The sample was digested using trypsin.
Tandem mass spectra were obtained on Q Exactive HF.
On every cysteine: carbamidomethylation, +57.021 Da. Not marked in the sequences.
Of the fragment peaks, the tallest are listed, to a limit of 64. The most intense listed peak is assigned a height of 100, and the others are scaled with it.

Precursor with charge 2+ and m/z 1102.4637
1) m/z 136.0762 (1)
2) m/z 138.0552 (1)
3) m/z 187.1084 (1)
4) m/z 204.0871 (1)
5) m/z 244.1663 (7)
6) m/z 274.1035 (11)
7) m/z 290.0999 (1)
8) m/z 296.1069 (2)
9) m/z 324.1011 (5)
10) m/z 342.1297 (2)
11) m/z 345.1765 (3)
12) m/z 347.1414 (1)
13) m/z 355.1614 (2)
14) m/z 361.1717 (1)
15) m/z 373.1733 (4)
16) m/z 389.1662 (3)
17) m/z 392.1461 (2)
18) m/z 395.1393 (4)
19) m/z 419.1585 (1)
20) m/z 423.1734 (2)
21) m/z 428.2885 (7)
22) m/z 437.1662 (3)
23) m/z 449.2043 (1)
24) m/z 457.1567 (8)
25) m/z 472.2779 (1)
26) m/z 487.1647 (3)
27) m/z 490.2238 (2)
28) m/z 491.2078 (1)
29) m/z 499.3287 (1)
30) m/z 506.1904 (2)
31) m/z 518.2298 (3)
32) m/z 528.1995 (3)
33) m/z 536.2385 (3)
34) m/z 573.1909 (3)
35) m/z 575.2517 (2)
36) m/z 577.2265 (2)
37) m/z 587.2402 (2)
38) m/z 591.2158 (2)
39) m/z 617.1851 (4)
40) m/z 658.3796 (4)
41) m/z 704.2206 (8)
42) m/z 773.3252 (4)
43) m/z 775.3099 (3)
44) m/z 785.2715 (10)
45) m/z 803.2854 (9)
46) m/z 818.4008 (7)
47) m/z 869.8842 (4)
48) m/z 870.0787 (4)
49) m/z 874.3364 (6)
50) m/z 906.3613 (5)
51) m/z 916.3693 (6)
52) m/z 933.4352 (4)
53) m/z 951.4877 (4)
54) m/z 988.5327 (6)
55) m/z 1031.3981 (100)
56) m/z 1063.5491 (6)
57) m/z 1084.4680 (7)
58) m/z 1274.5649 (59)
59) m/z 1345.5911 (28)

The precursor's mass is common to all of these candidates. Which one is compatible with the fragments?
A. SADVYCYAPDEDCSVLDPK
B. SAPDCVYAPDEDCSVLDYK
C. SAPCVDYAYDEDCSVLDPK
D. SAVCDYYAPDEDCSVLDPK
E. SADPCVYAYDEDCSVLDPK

A, that is, SADVYCYAPDEDCSVLDPK. b and y ions that find a matching peak: 11 for A, 0 for B, 5 for C, 7 for D and 6 for E.

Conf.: very high, 99%
Identified fragments: Y immonium 136.0762, y2 244.1663, b3 274.1035, internal-PDE 342.1297, a4 345.1765, internal-CSV 347.1414, b4-H2O 355.1614, b4 373.1733, internal-CYA 395.1393, internal-VYC 423.1734, internal-ADVY 449.2043, internal-PDED 457.1567, y4 472.2779, internal-YCY 487.1647, b5-H2O 518.2298, b5 536.2385, internal-PDEDC 617.1851, y6 658.3796, internal-PDEDCS 704.2206, y7 818.4008, y15++ 916.3693, y8 933.4352, y11 1274.5649, y12 1345.5911